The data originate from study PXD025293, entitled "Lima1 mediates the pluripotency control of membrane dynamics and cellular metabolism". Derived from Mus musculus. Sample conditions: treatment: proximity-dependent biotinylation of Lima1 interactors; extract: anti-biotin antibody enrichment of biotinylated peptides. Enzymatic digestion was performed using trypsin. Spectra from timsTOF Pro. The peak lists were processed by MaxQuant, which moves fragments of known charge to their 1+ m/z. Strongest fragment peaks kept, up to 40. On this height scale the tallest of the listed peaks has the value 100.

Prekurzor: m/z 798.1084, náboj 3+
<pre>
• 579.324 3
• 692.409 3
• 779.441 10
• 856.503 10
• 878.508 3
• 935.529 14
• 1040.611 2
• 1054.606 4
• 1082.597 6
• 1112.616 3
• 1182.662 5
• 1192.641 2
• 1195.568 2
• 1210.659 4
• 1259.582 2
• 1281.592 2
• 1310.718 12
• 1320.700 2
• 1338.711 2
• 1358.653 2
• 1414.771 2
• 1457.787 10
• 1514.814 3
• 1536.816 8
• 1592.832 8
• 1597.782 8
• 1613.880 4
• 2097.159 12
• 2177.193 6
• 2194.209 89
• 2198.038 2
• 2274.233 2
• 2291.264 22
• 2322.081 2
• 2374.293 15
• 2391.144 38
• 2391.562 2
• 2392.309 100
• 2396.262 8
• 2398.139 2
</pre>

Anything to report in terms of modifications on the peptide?
No, there is none to report.

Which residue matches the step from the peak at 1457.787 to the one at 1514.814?
Observed 57.027, residue mass 57.021, matched to glycine (G).

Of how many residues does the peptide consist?
Residues: 21.

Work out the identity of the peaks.
| m/z | ion |
|---|---|
| 2392.31 | prec |
| 2194.21 | y(19) |
| 2291.26 | y(20) |
| 935.53 | y(8) |
| 2097.16 | y(18) |
| 1310.72 | b(12) |
| 856.50 | b(8) |
| 779.44 | y(6) |
| 1457.79 | b(13) |
| 1536.82 | y(13) |
| 1082.60 | y(9) |
| 2177.19 | y(19)-NH3 |
| 1182.66 | b(11) |
| 1054.61 | b(10) |
| 1613.88 | b(15) |
| 1210.66 | y(10) |
| 579.32 | y(4) |
| 692.41 | y(5) |
| 1514.81 | b(14) |
| 878.51 | y(7) |
| 1192.64 | y(10)-H2O |
| 2274.23 | y(20)-NH3 |
| 1320.70 | y(11)-H2O |
| 1338.71 | y(11) |

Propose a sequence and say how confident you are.
* TPPPRPPLPTQQFGVSLQYLR, 99%

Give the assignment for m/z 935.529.
The peak at m/z 935.529 is y(8): the last 8 residues (GVSLQYLR), charge 1+.

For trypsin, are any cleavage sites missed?
The peptide contains none.

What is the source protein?
Rho GTPase-activating protein 8 (Arhgap8, Q9CXP4), residues 181 to 201.